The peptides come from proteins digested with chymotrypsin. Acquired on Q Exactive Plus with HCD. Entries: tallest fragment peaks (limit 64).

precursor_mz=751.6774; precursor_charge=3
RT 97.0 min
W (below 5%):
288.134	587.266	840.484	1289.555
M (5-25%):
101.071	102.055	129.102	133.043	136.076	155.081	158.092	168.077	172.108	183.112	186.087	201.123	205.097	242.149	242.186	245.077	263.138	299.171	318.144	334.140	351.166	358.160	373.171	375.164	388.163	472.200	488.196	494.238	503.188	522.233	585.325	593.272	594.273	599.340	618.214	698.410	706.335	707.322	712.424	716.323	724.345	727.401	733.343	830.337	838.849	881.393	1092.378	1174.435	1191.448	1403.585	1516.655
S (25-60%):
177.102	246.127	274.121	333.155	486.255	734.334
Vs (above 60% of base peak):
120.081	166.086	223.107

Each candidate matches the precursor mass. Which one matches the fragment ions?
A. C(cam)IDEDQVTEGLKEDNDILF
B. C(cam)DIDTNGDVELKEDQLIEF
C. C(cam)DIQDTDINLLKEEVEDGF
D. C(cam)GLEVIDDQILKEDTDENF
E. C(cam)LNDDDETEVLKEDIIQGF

Answer: E

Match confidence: 99%
Fragment assignments:
101.071	immonium Q
102.055	immonium E
120.081	immonium F
133.043	a1
158.092	internal-QG-28
166.086	y1
186.087	internal-QG
205.097	y2-18
223.107	y2
242.149	internal-IQ
242.186	internal-LK
245.077	internal-DE
246.127	a2
274.121	b2
299.171	internal-IQG
333.155	y3-18
334.140	y3-17
351.166	y3
358.160	internal-EDI
373.171	internal-KED
388.163	b3
486.255	internal-LKED
503.188	b4
618.214	b5
830.337	b14-17(2+)
838.849	b14(2+)
1092.378	b9
1191.448	b10